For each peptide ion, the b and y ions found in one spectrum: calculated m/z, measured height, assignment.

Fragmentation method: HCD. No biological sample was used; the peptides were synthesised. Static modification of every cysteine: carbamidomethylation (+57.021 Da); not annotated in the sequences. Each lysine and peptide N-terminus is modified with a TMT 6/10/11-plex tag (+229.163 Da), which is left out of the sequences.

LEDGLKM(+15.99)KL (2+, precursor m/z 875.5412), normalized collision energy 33
  587.324	999 = b3
  582.383	599 = y6^2+
  1163.759	290 = y6
  343.254	250 = b1
  472.297	220 = b2
  809.994	180 = b8^2+
  1114.687	110 = b6
  489.360	100 = y2
  639.896	100 = y7^2+
  757.429	90 = b5
  636.395	80 = y3
  1278.786	70 = y7
  644.345	60 = b4
  1407.828	60 = y8
  557.847	50 = b6^2+
  704.418	50 = y8^2+
  631.365	40 = b7^2+
  553.872	20 = y5^2+

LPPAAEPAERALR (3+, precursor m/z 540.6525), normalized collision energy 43
  343.254	999 = b1
  639.352	889 = y12^2+
  406.741	839 = y7^2+
  590.825	619 = y11^2+
  175.119	440 = y1
  608.397	290 = b4
  812.474	160 = y7
  631.359	150 = b10^2+
  679.434	140 = b5
  359.240	120 = y3
  258.174	110 = y4^2+
  440.307	110 = b2
  542.299	100 = y10^2+
  808.477	80 = b6
  506.780	60 = y9^2+
  515.341	60 = y4
  1180.643	60 = y11
  288.203	40 = y2
  1012.553	30 = y9
  1083.591	30 = y10
  358.214	20 = y6^2+
  471.262	20 = y8^2+
  644.384	20 = y5
  715.421	20 = y6
  723.419	20 = b12^2+
  941.516	20 = y8
  322.696	10 = y5^2+

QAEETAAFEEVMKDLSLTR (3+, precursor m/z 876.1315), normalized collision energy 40
  589.367	999 = y5
  930.473	599 = b7
  358.229	569 = b1
  175.119	559 = y1
  687.351	420 = b4
  859.436	410 = b6
  558.308	390 = b3
  788.399	390 = b5
  120.081	370 = immonium F
  429.266	310 = b2
  1019.514	260 = b14^2+
  704.394	180 = y6
  1077.541	150 = b8
  476.283	140 = y4
  1192.692	140 = y8
  646.384	130 = y9^2+
  1206.584	120 = b9
  1335.627	120 = b10
  710.905	110 = y10^2+
  276.167	100 = y2
  1061.652	90 = y7
  1135.083	90 = y18^2+
  1420.803	90 = y10
  1549.846	90 = y11
  1226.638	80 = b18^2+
  1291.760	80 = y9
  848.961	70 = y12^2+
  884.479	70 = y13^2+
  970.522	70 = y15^2+
  389.251	60 = y3
  531.329	60 = y7^2+
  596.850	50 = y8^2+
  919.998	50 = y14^2+
  1035.043	50 = y16^2+
  775.427	40 = y11^2+
  1099.564	40 = y17^2+
  962.000	30 = b13^2+
  1076.056	30 = b15^2+
  1119.572	30 = b16^2+
  1434.695	30 = b11

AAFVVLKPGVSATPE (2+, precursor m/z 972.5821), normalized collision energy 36
  594.399	999 = b7^2+
  245.113	539 = y2
  519.313	539 = b3
  618.381	529 = b4
  372.244	500 = b2
  301.207	430 = b1
  717.450	430 = b5
  850.529	380 = b13^2+
  764.487	370 = b11^2+
  800.005	370 = b12^2+
  720.971	260 = b10^2+
  830.534	230 = b6
  671.437	210 = b9^2+
  1187.792	140 = b7
  757.373	120 = y8
  346.161	100 = y3
  1114.631	60 = y9
  1227.715	40 = y10
  642.926	20 = b8^2+
  1326.783	20 = y11
  148.060	10 = y1

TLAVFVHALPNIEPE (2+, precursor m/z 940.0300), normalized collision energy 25
  817.977	999 = b13^2+
  753.456	240 = b12^2+
  698.336	220 = y6
  1181.724	190 = b9
  591.366	140 = b9^2+
  245.113	90 = y2
  696.914	90 = b11^2+
  534.824	80 = b8^2+
  1068.640	70 = b8
  860.544	50 = b6
  997.603	50 = b7
  811.420	30 = y7
  866.503	30 = b14^2+
  499.305	20 = b7^2+
  614.407	20 = b4
  761.476	20 = b5
  1019.516	20 = y9
  374.156	10 = y3
  515.339	10 = b3

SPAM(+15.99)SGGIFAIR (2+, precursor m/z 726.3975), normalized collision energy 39
  317.202	999 = b1
  175.119	609 = y1
  733.436	260 = y7
  820.468	200 = y8
  485.292	120 = b3
  833.402	100 = b7
  288.203	90 = y2
  946.487	90 = b8
  359.240	70 = y3
  506.309	60 = y4
  676.414	40 = y6
  414.255	30 = b2
  632.328	30 = b4
  1135.593	30 = y11
  619.393	20 = y5
  1093.555	20 = b9
  1164.592	20 = b10
  776.381	10 = b6
  967.503	10 = y9

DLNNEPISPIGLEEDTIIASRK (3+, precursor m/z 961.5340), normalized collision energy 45
  815.410	999 = b5
  345.197	919 = b1
  686.367	849 = b4
  572.324	719 = b3
  458.281	390 = b2
  376.276	370 = y1
  1017.662	260 = y7
  912.462	180 = b6
  509.335	120 = y7^2+
  803.530	110 = y5
  1560.879	110 = y12
  690.446	100 = y4
  1025.547	100 = b7
  1132.689	100 = y8
  1261.731	90 = y9
  1112.578	80 = b8
  916.614	70 = y6
  1390.774	70 = y10
  619.409	60 = y3
  1771.016	40 = y14
  532.377	30 = y2
  780.943	30 = y12^2+
  402.269	20 = y5^2+
  566.848	20 = y8^2+
  631.369	20 = y9^2+
  886.012	20 = y14^2+
  1503.858	20 = y11
  1673.964	20 = y13
  310.208	10 = y3^2+
  458.811	10 = y6^2+
  1858.048	10 = y15

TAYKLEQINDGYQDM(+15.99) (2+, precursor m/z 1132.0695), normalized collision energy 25
  817.961	999 = b10^2+
  1049.547	769 = b14^2+
  992.033	350 = b13^2+
  928.004	240 = b12^2+
  629.224	150 = y5
  409.139	140 = y3
  858.293	110 = y7
  1164.703	110 = b6
  760.448	90 = b9^2+
  703.426	80 = b8^2+
  281.080	70 = y2
  1405.846	70 = b8
  846.472	60 = b11^2+
  922.576	60 = b4
  1035.660	60 = b5
  331.218	50 = b1
  646.884	50 = b7^2+
  744.250	50 = y6
  1292.761	50 = b7
  402.255	40 = b2
  565.318	40 = b3
  572.202	40 = y4
  971.378	40 = y8
  1634.915	40 = b10
  166.053	20 = y1
  1519.888	20 = b9
  1341.563	10 = y11

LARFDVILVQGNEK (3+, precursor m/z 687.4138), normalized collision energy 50
  416.748	999 = b5^2+
  832.488	340 = b5
  376.276	210 = y1
  343.254	200 = b1
  414.291	140 = b2
  676.383	130 = y4
  285.700	110 = b3^2+
  466.282	110 = b6^2+
  931.556	90 = b6
  522.824	70 = b7^2+
  505.318	60 = y2
  619.361	40 = y3
  1044.640	40 = b7
  359.234	30 = b4^2+
  570.393	30 = b3
  717.461	30 = b4
  579.366	20 = b8^2+
  804.441	20 = y5
  903.510	20 = y6
  1157.724	20 = b8